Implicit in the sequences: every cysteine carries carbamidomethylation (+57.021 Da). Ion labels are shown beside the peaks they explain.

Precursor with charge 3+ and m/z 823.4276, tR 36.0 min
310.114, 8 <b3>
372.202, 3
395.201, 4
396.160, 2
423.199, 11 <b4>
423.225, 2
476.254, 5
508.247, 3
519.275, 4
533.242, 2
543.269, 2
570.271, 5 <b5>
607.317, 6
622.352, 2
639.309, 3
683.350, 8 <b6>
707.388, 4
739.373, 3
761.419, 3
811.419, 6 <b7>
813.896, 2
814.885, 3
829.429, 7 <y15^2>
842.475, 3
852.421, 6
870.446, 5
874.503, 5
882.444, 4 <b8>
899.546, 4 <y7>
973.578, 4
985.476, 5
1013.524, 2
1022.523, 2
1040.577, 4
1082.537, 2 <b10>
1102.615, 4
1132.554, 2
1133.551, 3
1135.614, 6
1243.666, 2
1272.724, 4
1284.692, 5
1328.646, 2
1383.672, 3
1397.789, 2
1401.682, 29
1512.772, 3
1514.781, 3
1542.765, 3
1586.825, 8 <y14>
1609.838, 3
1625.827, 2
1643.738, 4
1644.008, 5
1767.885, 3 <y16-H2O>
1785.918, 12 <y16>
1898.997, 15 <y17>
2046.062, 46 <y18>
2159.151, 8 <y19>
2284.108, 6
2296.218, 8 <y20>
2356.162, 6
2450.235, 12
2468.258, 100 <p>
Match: GDHIFLQAAEGSVEDIRDIVQR
Confidence: very likely
Modified residues: none
Molecular formula: C106H170N32O36
Precursor error: +6.2 ppm
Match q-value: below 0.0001
From protein: Signal-induced proliferation-associated 1-like protein 3 (Sipa1l3, G3X9J0)
Location: 927-948
Observed mass: 2467.261 Da
Residues whose order the peaks leave open: G1-D2, A9-E10, G11-D15, I16-R22

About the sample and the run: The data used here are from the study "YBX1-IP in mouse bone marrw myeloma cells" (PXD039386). The sample analysed here came from Mus musculus. Proteolysis was carried out with trypsin. Precursors were fragmented using CID; instrument: Q Exactive HF.